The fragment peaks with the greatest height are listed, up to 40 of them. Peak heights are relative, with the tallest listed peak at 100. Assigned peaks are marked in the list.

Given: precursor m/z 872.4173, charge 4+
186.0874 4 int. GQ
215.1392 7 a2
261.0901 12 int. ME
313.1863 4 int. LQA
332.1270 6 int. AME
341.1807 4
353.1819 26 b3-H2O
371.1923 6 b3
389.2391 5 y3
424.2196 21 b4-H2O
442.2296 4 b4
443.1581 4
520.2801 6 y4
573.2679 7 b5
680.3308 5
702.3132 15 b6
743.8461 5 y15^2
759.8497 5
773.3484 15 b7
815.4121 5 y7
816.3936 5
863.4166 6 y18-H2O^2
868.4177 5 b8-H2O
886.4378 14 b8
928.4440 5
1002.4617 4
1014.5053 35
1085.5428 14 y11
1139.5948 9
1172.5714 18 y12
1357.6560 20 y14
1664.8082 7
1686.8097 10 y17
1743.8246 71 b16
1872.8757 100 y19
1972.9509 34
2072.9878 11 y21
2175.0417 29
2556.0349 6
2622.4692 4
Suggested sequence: ELQAMEALQNGQTTVEGSIEGQSAGAASHAMIEK (very strong)
Modified residues: none
Formula: C143H236N42O55S2
Theoretical neutral mass: 3485.6403 Da
Bond coverage: 17 of 33
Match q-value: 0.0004
Source protein: RING finger protein unkempt homolog (Unk, Q8BL48)
Protein positions: 165-198
Order not fixed by the main ion series: E1-Q3, Q9-T13, T14-V15, S18-I19, G21-Q22, A24-A27, S28-A30, I32-K34

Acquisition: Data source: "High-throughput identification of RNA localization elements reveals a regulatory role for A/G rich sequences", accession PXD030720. In terms of species, the sample is from Mus musculus. Sample conditions: material: RNA pull-down eluate from differentiated neuronal cell lysate; extract: desthiobiotinylated RNA affinity purification. Protease: trypsin. The instrument in this experiment was Q Exactive HF. Fragments with a clear isotope pattern were recalculated as singly charged ions.